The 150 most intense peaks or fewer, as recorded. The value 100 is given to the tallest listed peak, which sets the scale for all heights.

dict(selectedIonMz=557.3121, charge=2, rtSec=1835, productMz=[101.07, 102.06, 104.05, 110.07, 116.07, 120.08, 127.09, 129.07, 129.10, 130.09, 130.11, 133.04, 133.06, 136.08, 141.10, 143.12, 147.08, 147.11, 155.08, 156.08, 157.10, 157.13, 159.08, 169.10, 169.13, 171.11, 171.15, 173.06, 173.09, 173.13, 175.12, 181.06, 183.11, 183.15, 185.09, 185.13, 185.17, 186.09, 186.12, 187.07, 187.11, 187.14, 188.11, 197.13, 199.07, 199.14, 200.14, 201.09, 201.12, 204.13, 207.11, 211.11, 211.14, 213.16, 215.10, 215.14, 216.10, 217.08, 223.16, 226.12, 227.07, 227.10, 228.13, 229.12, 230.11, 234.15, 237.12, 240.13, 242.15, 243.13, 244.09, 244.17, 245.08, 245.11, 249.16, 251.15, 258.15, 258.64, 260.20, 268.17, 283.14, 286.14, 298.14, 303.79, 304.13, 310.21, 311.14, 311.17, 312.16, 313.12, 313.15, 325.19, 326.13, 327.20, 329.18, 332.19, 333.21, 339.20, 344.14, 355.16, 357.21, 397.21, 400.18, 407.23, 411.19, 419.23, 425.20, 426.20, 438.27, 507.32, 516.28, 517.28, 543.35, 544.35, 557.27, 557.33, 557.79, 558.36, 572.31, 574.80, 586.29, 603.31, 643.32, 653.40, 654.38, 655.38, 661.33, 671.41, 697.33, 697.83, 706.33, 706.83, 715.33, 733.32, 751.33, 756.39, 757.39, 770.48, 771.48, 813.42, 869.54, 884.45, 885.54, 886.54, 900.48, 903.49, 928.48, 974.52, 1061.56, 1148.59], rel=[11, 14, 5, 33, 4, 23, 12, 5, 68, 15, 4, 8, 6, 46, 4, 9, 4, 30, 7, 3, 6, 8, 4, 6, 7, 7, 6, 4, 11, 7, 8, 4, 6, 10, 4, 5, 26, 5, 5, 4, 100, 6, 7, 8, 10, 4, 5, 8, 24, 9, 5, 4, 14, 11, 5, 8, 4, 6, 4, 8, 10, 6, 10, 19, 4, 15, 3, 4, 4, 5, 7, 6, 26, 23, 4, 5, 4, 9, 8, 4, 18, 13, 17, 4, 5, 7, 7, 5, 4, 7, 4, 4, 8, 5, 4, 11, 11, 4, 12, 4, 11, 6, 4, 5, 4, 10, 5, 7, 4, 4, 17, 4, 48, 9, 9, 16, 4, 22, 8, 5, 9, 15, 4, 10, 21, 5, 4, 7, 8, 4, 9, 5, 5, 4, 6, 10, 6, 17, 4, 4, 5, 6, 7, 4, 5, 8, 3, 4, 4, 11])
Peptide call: EDVVQPIVSK - 0.99
Monoisotopic mass: 1112.6077 Da
Precursor error: +1.7 ppm
Explained intensity: 27%
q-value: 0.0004
Cleavage: one end was not made by the enzyme
Explained peaks: {"147.11": "y1", "234.15": "y2", "333.21": "y3", "543.35": "y5", "671.41": "y6", "770.48": "y7", "869.54": "y8", "245.08": "b2", "344.14": "b3", "129.10": "y1-H2O", "130.09": "y1-NH3", "653.40": "y6-H2O", "654.38": "y6-NH3", "327.20": "y6-H2O^2+", "227.07": "b2-H2O", "326.13": "b3-H2O", "425.20": "b4-H2O", "102.06": "a1", "217.08": "a2", "310.21": "internal PIV", "325.19": "internal VQP", "339.20": "internal QPI", "438.27": "internal VQPI", "101.07": "imm Q", "130.11": "y1-H2O iso1", "544.35": "y5 iso1", "655.38": "y6-NH3 iso1", "771.48": "y7 iso1"}

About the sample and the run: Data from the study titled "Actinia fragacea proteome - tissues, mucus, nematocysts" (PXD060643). The sample comes from Actinia fragacea. Conditions of this sample: extract: SDT buffer protein extract, trypsin digest. Proteins were digested with trypsin. Instrument = Q Exactive HF; fragmentation = HCD.